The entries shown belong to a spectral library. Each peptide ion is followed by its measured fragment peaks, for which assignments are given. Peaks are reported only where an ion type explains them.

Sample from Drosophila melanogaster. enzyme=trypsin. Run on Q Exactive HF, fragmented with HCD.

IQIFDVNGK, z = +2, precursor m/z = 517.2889
72.081 5 imm. V
84.045 4 imm. Q-NH3
84.081 8 imm. K-NH3
86.097 100 imm. L/I
88.040 4 imm. D
101.072 1 imm. Q
120.081 11 imm. F
129.103 11 y1-H2O
130.087 7 y1-NH3
147.113 14 y1
204.134 4 y2
214.155 4 a2
225.124 11 b2-NH3
242.150 26 b2
263.103 3 internal-FD
301.153 5 y3-NH3
318.178 15 y3
376.186 7 internal-IFD
400.223 3 y4-NH3
417.244 7 y4
451.741 5 y8-H2O²⁺
515.246 3 y5-NH3
532.274 6 y5
679.343 15 y6
792.425 15 y7
903.464 3 y8-NH3
Probability correct: 99%

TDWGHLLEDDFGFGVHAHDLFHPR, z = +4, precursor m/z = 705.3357
217.081 20 b2
272.172 30 y2
409.233 27 y3
556.299 21 y4
565.283 21 y9²⁺
565.786 22 y9²⁺ 13C
643.331 23 y11²⁺
669.379 24 y5
745.375 100 y13²⁺
921.468 61 y7
934.451 31 b8-H2O
992.504 81 y8
1182.502 64 b10
Probability correct: 99%

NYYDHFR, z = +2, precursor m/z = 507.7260
87.056 11 a1
88.040 28 imm. D
110.072 26 imm. H
112.087 11 imm. R-NH3
120.081 10 imm. F
136.076 100 imm. Y
158.093 8 y1-NH3
175.119 76 y1
250.119 73 a2
278.115 7 b2
322.187 11 y2
442.196 18 y6-NH3²⁺
459.248 57 y3
574.274 31 y4
737.337 56 y5
Probability correct: 98%

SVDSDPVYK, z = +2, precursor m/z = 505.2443
70.066 10 imm. P
72.081 11 imm. V
84.081 6 imm. K-NH3
129.102 9 y1-H2O
130.086 4 y1-NH3
136.075 2 imm. Y
147.113 8 y1
159.113 100 a2
169.097 5 b2-H2O
169.133 5 internal-PV-CO
187.108 15 b2
197.128 5 internal-PV
213.087 2 internal-DP
292.167 2 y2-H2O
302.137 1 b3
310.176 15 y2
312.154 1 internal-DPV
318.095 2 internal-DSD
360.192 3 internal-PVY
415.145 6 internal-DSDP
621.326 3 y5
708.357 5 y6
805.379 2 y7-H2O
823.383 20 y7
Probability correct: 99%